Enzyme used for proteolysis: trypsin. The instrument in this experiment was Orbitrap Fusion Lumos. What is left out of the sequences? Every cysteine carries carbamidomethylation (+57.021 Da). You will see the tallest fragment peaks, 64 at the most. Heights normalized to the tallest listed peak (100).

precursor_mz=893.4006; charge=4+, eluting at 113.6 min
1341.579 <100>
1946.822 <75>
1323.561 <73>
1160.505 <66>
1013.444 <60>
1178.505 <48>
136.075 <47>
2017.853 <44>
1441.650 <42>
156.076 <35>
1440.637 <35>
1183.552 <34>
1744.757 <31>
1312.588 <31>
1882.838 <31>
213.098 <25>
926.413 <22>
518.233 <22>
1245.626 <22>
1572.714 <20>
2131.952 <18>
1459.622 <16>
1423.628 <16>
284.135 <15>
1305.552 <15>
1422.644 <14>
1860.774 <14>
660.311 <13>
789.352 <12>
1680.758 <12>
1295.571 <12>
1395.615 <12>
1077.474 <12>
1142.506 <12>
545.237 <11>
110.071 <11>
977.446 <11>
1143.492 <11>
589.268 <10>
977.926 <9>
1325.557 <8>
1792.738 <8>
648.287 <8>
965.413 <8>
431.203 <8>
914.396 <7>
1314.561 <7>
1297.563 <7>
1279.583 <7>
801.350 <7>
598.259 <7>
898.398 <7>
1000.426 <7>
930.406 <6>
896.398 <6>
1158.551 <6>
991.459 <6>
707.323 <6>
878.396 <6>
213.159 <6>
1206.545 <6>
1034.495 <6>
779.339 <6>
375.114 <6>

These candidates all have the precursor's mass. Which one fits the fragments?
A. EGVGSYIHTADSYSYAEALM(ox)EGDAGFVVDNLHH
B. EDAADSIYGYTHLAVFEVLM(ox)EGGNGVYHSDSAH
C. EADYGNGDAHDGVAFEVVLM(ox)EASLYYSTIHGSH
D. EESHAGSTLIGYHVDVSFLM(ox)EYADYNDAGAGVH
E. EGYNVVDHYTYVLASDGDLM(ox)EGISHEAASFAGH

Candidate E, EGYNVVDHYTYVLASDGDLM(ox)EGISHEAASFAGH. Matched b and y ion counts: 1 for A, 5 for B, 1 for C, 2 for D and 24 for E.

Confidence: 0.99
Peak identities: 110.071 [H immonium], 136.075 [Y immonium], 156.076 [y1], 213.098 [y2], 213.159 [int(VL)], 284.135 [y3], 375.114 [int(SDGD)], 431.203 [y4], 518.233 [y5], 545.237 [b5-18], 589.268 [y6], 660.311 [y7], 789.352 [y8], 896.398 [b8-18], 898.398 [y18-64^2], 914.396 [b8], 926.413 [y9], 930.406 [y18^2], 1000.426 [y20-18^2], 1013.444 [y10], 1077.474 [b9], 1160.505 [b10-18], 1178.505 [b10], 1183.552 [y12], 1279.583 [b23^2], 1312.588 [y13], 1314.561 [b24-17^2], 1323.561 [b11-18], 1341.579 [b11], 1422.644 [b12-18], 1423.628 [b12-17], 1440.637 [b12], 1441.650 [b12 13C], 1459.622 [y14], 1572.714 [y15], 1680.758 [y17-64], 1744.757 [y17], 1946.822 [y19], 2017.853 [y20]